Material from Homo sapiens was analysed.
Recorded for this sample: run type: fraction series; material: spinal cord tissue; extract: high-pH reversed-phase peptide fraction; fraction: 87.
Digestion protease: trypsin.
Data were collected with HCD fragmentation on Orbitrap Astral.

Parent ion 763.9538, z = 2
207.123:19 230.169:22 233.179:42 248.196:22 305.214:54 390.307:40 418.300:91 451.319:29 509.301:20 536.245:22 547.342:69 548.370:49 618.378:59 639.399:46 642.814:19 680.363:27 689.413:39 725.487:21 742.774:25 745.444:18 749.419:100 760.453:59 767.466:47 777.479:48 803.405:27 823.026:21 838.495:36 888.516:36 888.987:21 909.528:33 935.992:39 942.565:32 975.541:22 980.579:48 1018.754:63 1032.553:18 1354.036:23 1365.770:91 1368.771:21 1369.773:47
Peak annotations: 305.214 is cleaved tag | 390.307 is a1 | 418.300 is b1 | 451.319 is y1 | 547.342 is b2 | 618.378 is b3 | 639.399 is y3 | 689.413 is b4 | 760.453 is b5 | 767.466 is y4 | 838.495 is y5 | 888.516 is b6 | 909.528 is y6 | 975.541 is b7 | 980.579 is y7
Ranked matches:
- (tmtpro)-LEAAAQSTK(tmtpro): 0.99
Mods: a TMTpro tag on the N-terminus and a TMTpro tag on K9
Calculated monoisotopic mass: 1525.8961 Da
Error: -2.0 ppm
Bond coverage: 8 of 8
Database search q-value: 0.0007
Protein's organism: Homo sapiens
Termini: one end was not made by the enzyme
Residues whose order the peaks leave open: none